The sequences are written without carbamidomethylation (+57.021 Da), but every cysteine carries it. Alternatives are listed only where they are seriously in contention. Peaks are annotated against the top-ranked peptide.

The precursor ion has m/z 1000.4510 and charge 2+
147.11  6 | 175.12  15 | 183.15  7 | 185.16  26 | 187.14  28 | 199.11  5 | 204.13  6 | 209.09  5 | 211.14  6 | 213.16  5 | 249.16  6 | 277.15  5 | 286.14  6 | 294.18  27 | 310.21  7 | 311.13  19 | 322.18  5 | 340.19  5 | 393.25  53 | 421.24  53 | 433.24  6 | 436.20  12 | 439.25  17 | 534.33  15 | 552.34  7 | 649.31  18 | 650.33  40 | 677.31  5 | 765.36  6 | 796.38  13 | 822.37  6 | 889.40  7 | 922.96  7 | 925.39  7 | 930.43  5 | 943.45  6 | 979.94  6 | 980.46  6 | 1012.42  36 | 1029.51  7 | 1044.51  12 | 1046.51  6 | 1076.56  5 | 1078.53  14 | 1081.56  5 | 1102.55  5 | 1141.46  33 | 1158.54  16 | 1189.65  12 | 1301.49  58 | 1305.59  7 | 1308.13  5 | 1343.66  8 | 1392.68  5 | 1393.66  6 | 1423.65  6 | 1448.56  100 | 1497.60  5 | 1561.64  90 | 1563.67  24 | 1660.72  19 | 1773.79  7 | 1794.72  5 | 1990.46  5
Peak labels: 175.12: y1+ +R, 436.20: y3+ +TC, 650.33: y5+ +TL, 765.36: y6+ +D, 925.39: y7+ +C, 1012.42: y8+ +S, 1141.46: y9+ +E, 1301.49: y10+ +C, 1448.56: y11+ +F, 1561.64: y12+ +L, 1660.72: y13+ +V, 1773.79: y14+ +L, 340.19: b3+ +EPL, 439.25: b4+ +V, 552.34: b5+ +L, 209.09: b2-H2O+, 322.18: b3-H2O+, 421.24: b4-H2O+, 534.33: b5-H2O+, 199.11: a2+, 183.15: int. PL-CO, 185.16: int. LV-CO, 211.14: int. PL, 213.16: int. LV, 310.21: int. PLV
Call: EPLVLFCESCDTLTCR
P(correct): 99%
Chemical formula: C83H134N22O29S3 | Precursor mass error: +1.3 ppm | Cleavages seen: 12 of 15 | Source protein: Transcription intermediary factor 1-beta (TRIM28, Q13263) | Location: 215-230 | Organism: Homo sapiens | Residues whose order the peaks leave open: E1-P2, T12-L13, T14-C15

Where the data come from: Sample origin: Homo sapiens. Experimental condition: run type: fraction series; strain: Hep3B; material: cells; health: hepatocellular carcinoma; method: Q Exactive, data-dependent LC-MS/MS; fraction: fraction 5. Fragmentation = HCD.